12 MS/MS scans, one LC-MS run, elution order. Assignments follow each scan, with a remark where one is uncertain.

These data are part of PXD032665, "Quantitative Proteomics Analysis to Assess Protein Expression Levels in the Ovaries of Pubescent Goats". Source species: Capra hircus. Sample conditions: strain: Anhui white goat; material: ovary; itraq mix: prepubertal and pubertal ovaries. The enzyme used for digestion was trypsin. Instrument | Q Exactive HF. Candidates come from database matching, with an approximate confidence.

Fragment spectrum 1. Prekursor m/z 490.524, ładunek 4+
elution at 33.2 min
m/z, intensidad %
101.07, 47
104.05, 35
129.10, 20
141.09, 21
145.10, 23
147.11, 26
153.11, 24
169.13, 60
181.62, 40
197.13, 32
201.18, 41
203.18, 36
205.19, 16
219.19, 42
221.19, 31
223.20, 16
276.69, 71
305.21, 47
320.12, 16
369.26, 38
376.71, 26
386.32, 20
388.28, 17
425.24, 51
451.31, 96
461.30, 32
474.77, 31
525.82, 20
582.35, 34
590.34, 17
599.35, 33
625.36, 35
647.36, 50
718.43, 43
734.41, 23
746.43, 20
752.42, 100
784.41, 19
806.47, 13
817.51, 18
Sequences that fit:
#1 K(itraq8)FGDPVVQSDMK(itraq8) [0.60]
#2 (itraq8)-KFGDPVVQSDMK(itraq8) [0.30]
Same sequence; the site is what is uncertain.
Annotation, taking the likeliest candidate:
752.42	b4
451.31	y1
425.24	b5 2+
305.21	tag ion
101.07	immonium Q
104.05	immonium M
582.35	y2
474.77	b6 2+
376.71	b4 2+
734.41	b4-H2O
784.41	y4
320.12	int(FGD)

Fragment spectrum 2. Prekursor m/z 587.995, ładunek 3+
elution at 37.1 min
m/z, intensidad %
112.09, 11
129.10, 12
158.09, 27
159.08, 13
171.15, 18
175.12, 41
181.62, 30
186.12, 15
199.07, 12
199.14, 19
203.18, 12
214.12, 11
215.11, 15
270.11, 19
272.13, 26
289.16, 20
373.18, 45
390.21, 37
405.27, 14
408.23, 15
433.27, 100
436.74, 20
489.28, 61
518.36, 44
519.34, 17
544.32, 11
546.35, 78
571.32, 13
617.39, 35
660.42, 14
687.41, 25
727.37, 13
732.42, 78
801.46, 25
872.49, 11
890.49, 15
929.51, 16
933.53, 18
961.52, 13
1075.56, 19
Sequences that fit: not identified

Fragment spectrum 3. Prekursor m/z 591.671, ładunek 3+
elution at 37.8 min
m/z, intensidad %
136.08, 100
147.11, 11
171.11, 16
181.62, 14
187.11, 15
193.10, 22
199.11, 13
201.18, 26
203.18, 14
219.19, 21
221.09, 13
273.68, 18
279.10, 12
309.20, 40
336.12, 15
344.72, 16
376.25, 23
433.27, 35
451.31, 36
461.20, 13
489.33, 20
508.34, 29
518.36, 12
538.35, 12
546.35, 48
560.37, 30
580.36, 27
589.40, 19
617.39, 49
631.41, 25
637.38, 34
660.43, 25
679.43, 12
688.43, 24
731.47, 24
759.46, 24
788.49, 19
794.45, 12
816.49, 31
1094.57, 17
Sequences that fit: none found

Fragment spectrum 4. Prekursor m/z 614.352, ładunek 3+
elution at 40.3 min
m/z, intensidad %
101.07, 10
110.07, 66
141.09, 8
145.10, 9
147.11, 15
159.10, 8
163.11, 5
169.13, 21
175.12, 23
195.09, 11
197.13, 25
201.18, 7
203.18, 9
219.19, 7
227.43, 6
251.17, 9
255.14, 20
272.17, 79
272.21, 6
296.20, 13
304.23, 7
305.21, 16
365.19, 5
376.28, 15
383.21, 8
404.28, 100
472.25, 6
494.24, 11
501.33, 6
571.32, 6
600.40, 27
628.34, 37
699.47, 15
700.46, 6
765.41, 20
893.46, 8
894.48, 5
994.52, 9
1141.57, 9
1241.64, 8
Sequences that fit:
#1 (itraq8)-VPVVFTQHGVAEPR as its M+1 isotope [0.99]
Modifications: an iTRAQ 8-plex tag on the N-terminus
Bond coverage: 12 of 13
Annotation:
404.28	b1
272.17	y2
110.07	immonium H
628.34	y6
600.40	b3
197.13	int(PV)
175.12	y1
169.13	int(PV-CO)
765.41	y7
255.14	y2-NH3
305.21	tag ion
376.28	a1
699.47	b4
296.20	int(PVV)
195.09	int(HG)
101.07	immonium Q
994.52	y9
1141.57	y10
383.21	y7 2+
893.46	y8
571.32	y5
472.25	y4
501.33	b2
365.19	int(HGVA)

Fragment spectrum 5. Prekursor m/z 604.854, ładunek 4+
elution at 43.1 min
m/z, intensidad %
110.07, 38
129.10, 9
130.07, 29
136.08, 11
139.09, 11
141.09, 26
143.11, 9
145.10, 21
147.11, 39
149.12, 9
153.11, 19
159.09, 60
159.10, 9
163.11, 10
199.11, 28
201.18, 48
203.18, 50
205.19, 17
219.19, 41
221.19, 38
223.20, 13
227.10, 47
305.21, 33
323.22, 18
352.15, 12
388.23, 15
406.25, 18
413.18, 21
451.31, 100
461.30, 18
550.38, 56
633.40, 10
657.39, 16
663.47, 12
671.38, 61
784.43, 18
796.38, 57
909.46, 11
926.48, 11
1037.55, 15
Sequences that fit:
#1 (itraq8)-TC(pam)TDIK(itraq8)PEWLVK(itraq8) [0.70]
Annotation:
451.31	y1
671.38	b6 2+
159.09	immonium W
796.38	b4
550.38	y2
305.21	tag ion
413.18	int(PEW)
406.25	b1
784.43	b8 2+
663.47	y3
909.46	b5

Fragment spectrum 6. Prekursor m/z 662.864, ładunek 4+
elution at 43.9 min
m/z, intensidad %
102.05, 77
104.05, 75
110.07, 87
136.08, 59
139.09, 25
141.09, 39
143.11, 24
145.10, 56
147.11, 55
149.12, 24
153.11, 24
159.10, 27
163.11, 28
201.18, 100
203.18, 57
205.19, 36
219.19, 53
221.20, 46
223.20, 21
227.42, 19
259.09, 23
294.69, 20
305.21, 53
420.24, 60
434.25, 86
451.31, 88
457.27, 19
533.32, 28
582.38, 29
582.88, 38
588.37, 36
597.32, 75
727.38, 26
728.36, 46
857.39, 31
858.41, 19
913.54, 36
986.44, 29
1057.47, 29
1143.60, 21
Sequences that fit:
#1 (itraq8)-EYMEEAIMK(itraq8)PLDHK(itraq8) as its M+2 isotope [0.99]
Modifications: an iTRAQ 8-plex tag on the N-terminus, an iTRAQ 8-plex tag on K9 and an iTRAQ 8-plex tag on K14
Bond coverage: 9 of 13
Annotation:
451.31	y1
110.07	immonium H
434.25	b1
102.05	immonium E
597.32	b2
104.05	immonium M
136.08	immonium Y
305.21	tag ion
728.36	b3
588.37	y2
913.54	y5
857.39	b4
986.44	b5
1057.47	b6
294.69	y2 2+
457.27	y5 2+

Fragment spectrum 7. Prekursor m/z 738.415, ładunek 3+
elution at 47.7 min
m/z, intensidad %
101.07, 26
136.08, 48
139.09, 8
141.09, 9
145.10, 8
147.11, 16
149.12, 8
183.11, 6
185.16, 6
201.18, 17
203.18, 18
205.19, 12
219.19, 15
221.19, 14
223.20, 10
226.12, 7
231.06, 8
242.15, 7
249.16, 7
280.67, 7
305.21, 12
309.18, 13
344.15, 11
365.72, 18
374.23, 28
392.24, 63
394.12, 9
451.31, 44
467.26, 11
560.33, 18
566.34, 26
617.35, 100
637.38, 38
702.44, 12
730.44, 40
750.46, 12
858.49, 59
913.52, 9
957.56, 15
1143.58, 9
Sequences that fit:
#1 (itraq8)-SPAGLQVLN(deam)DYLADK(itraq8) [0.85]
#2 (itraq8)-SPAGLQVLNDYLADK(itraq8) as its M+1 isotope [0.15]
The extra dalton could be deamidation or an isotope peak.
Modifications: an iTRAQ 8-plex tag on the N-terminus, deamidation on N9 and an iTRAQ 8-plex tag on K15
Bond coverage: 12 of 14
Annotation, taking the likeliest candidate:
617.35	b4
392.24	b1
858.49	b6
136.08	immonium Y
451.31	y1
730.44	b5
637.38	y3
101.07	immonium Q
566.34	y2
560.33	b3
957.56	b7
750.46	y4
702.44	a5
344.15	int(LN(deam)D)
467.26	int(PAGLQ)
394.12	int(N(deam)DY)
1143.58	y7
913.52	y5
231.06	int(N(deam)D)
242.15	int(LQ)

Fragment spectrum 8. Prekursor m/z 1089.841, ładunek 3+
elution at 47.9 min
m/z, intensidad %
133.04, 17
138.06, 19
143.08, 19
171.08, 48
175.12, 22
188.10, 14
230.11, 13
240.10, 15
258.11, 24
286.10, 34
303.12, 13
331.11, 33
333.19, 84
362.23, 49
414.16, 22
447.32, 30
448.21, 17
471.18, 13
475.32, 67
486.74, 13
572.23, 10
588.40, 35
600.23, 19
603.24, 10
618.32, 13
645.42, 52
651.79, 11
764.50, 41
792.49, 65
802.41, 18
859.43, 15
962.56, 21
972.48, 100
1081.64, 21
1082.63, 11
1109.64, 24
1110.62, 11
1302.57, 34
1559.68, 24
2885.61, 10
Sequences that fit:
#1 (itraq8)-GIIGFP(ox)GFP(ox)GDQGEP(ox)GSP(ox)GC(cam)P(ox)GPSGIDGTR [0.75]
Annotation:
972.48	y10
333.19	y3
475.32	b2
792.49	b5
645.42	b4
362.23	b1
171.08	int(P(ox)G)
764.50	a5
588.40	b3
286.10	int(P(ox)GD)
1302.57	y13
331.11	int(P(ox)GC(cam))
447.32	a2
258.11	int(P(ox)GS)
1109.64	b8
1559.68	y16
414.16	int(P(ox)GDQ)
175.12	y1
1081.64	a8
962.56	b7
143.08	int(P(ox)G-CO)
600.23	int(P(ox)GDQGE)
802.41	y8
448.21	y4
133.04	immonium C(cam)
859.43	y9
240.10	int(P(ox)GS-H2O)
486.74	y10 2+
618.32	y6
471.18	int(P(ox)GDQG)
651.79	y13 2+
603.24	int(P(ox)GFP(ox)GD)

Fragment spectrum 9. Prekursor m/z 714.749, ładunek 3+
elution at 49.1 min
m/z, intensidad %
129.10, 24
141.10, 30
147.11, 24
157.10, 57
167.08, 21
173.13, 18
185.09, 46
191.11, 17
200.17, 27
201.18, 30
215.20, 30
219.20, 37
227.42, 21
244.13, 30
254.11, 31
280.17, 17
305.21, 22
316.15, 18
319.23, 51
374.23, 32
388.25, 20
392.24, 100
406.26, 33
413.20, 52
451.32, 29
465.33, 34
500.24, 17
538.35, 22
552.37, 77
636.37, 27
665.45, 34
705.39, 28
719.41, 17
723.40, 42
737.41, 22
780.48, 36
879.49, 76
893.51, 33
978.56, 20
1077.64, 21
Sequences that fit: no peptide assigned

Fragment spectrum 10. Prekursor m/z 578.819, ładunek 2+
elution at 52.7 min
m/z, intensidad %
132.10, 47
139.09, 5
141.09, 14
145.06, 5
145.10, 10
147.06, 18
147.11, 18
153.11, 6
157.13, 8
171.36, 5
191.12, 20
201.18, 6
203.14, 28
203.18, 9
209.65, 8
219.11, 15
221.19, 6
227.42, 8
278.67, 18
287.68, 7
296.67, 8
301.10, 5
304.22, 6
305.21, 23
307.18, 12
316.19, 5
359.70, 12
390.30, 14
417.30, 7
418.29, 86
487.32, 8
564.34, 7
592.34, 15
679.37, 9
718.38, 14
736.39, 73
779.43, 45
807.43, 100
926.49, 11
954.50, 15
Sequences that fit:
#1 (itraq8)-IC(pam)SGAFAL [0.90]
Modifications: an iTRAQ 8-plex tag on the N-terminus and propionamide on C2
Bond coverage: 7 of 7
Annotation:
807.43	b5
418.29	b1
736.39	b4
132.10	y1
779.43	a5
203.14	y2
191.12	int(AF-CO)
219.11	int(AF)
592.34	b2
954.50	b6
390.30	a1
718.38	b4-H2O
679.37	b3
564.34	a2
145.06	int(SG)

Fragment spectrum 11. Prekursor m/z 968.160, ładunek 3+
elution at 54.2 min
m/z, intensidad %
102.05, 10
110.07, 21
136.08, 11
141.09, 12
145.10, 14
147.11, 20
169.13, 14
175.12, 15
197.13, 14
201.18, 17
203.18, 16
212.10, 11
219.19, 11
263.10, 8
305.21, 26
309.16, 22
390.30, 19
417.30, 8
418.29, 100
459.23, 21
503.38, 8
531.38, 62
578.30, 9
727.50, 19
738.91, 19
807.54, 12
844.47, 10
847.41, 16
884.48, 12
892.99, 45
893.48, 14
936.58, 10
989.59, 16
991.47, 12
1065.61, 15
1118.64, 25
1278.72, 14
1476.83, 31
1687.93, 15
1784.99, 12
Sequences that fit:
#1 (itraq8)-LQSAFSPESPDLDLHLGPDFQGAR as its M+1 isotope [0.60]
#2 (itraq8)-AAHEEERAGLNAQAAC(cam)APRGPAPPR as its M+1 isotope [0.10]
The fragments do not clearly separate these candidates.
Annotation, taking the likeliest candidate:
418.29	b1
110.07	immonium H
390.30	a1
847.41	y8
175.12	y1
102.05	immonium E
578.30	y5

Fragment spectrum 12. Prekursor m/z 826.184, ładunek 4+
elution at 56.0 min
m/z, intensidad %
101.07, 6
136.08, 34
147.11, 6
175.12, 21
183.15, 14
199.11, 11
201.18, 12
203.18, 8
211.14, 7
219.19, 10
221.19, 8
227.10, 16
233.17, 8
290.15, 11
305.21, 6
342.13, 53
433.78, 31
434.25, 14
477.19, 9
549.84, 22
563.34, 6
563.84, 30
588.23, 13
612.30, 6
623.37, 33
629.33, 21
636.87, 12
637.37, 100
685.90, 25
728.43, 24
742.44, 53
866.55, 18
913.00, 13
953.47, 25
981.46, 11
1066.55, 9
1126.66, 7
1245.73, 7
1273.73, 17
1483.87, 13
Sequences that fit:
#1 (itraq8)-EK(itraq8)PYFPIPEDYTFIQN(-nh3)VPLEDR [0.40]
#2 (itraq8)-EK(itraq8)PYFPIPEDYTFIQ(-nh3)NVPLEDR [0.35]
Same sequence; the site is what is uncertain.
Annotation, taking the likeliest candidate:
637.37	b5 2+
342.13	int(PED)
742.44	b7 2+
136.08	immonium Y
433.78	b2 2+
563.84	b4 2+
953.47	y8
685.90	b6 2+
175.12	y1
629.33	y5
866.55	b2
1273.73	b5
227.10	int(PE)
183.15	int(PI-CO)
434.25	b1
1483.87	b7
913.00	b10 2+
199.11	int(PE-CO)
290.15	y2
1066.55	y9
211.14	int(PI)
1126.66	b4
101.07	immonium Q
612.30	y5-NH3